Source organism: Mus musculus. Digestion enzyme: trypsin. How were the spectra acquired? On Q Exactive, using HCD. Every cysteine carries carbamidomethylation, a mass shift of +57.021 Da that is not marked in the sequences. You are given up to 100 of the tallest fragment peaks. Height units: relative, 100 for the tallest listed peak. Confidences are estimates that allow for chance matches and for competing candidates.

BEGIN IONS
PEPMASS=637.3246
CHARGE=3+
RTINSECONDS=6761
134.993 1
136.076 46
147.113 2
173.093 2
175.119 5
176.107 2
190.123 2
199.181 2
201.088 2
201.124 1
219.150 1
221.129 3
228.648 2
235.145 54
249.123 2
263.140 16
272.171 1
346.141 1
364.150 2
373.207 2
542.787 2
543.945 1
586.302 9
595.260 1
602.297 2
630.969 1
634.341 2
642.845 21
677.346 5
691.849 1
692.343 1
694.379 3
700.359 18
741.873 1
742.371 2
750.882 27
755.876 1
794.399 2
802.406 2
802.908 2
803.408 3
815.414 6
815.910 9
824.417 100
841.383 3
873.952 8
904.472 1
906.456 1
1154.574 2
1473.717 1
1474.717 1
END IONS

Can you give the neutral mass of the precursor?
The expression (m/z − 1.00728) × 3 evaluates to 1908.952 Da.

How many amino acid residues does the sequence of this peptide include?
Number of residues: 15.

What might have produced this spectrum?
1. YVFTDISYNIPHRER	high

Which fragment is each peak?
y1 (175.119); y5 (694.379); y8++ (542.787); y9++ (586.302); y10++ (642.845); y11++ (700.359); y12++ (750.882); y13++ (824.417); y14++ (873.952); b2 (263.140); y5-NH3 (677.346); y7-NH3 (904.472); y9-NH3 (1154.574); y11-NH3++ (691.849); y12-H2O++ (741.873); y12-NH3++ (742.371); y13-H2O++ (815.414); y13-NH3++ (815.910); a2 (235.145); internal-IS (201.124); internal-FT-CO (221.129); internal-FT (249.123); internal-FTD-H2O (346.141); internal-FTD (364.150); imm(Y) (136.076)

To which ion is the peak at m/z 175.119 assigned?
The ion y1 accounts for m/z 175.119: the last residue (R), charge 1+.

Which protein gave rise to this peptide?
Small ribosomal subunit protein mS22 (Mrps22, Q9CXW2), residues 155 to 169.

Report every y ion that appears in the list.
y1, y5, y8, y9, y10, y11, y12, y13 and y14.